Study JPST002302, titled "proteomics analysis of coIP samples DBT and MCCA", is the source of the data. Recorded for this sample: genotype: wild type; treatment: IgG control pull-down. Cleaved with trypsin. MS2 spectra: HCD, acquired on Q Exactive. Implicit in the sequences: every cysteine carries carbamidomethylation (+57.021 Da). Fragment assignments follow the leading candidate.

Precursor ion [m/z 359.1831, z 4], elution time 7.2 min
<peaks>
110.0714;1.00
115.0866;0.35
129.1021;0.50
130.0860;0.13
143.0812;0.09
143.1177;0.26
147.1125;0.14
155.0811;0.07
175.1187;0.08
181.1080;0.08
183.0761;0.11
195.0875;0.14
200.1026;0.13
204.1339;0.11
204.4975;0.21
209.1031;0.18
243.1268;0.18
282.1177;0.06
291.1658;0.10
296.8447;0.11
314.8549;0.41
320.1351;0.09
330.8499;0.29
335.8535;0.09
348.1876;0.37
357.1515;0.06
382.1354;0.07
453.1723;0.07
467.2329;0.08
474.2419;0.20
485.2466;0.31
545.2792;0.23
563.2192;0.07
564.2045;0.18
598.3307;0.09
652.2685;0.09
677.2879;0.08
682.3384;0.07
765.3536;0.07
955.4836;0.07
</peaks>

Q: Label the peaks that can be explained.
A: 147.1125 (y1 +K) | 204.1339 (y2 +G) | 291.1658 (y3 +S) | 348.1876 (y4 +G) | 485.2466 (y5 +H) | 243.1268 (y5 2+) | 598.3307 (y6 +I) | 955.4836 (y9 +EDI) | 143.0812 (b2 +AA) | 129.1021 (y1-H2O) | 130.0860 (y1-NH3) | 467.2329 (y5-H2O) | 115.0866 (a2) | 181.1080 (internal AH-CO) | 195.0875 (internal HG) | 200.1026 (internal AQ) | 209.1031 (internal AH) | 282.1177 (internal HGS) | 382.1354 (internal HED) | 453.1723 (internal AHED) | 110.0714 (imm. H)

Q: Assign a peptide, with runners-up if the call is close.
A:
1. AAQAHEDIIHGSGK (confidence 99%)